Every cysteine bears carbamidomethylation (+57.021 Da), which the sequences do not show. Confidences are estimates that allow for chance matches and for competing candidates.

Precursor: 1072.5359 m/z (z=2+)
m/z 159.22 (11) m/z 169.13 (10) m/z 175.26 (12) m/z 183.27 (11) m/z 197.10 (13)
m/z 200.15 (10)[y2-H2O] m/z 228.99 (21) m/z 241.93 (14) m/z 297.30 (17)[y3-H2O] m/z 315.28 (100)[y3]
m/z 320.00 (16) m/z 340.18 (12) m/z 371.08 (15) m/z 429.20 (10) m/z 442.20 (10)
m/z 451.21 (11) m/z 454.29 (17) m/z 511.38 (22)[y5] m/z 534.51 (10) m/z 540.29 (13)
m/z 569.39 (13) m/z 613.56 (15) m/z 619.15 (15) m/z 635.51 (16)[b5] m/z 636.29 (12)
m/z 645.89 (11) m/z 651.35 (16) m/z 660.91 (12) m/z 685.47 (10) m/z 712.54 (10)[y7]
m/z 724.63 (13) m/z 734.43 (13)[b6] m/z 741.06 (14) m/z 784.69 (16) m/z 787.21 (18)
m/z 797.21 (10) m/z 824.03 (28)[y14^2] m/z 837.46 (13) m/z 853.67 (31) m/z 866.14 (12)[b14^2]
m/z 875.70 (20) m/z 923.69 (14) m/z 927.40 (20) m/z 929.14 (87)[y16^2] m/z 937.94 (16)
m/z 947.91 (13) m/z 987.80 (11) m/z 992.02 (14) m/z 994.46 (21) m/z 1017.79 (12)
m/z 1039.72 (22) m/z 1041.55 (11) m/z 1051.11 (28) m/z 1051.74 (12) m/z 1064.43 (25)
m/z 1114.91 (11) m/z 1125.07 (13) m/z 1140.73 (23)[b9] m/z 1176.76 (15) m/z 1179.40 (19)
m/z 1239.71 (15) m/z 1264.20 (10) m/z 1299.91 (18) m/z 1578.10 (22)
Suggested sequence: [Carbamyl]-LMPLHVQMFYESNPVPAK
Posterior probability: 85%
Calculated monoisotopic mass: 2143.0595 Da
Error: -1.0 ppm
Bonds covered: 9 of 17
Protein match: 4-hydroxy-tetrahydrodipicolinate synthase (dapA, A0AAX3WB87)
Observed mass: 2143.057 Da
Stretches of unproven order: L1-M2, P3-L4, Q7-F9, Y10-E11, S12-N13, P16-K18

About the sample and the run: Derived from Methylorubrum extorquens PA1. Sample conditions: strain: PA1; material: bacterial cells. Digested with trypsin. Acquired on Orbitrap Fusion with HCD. Fragment tolerance: 0.5 m/z.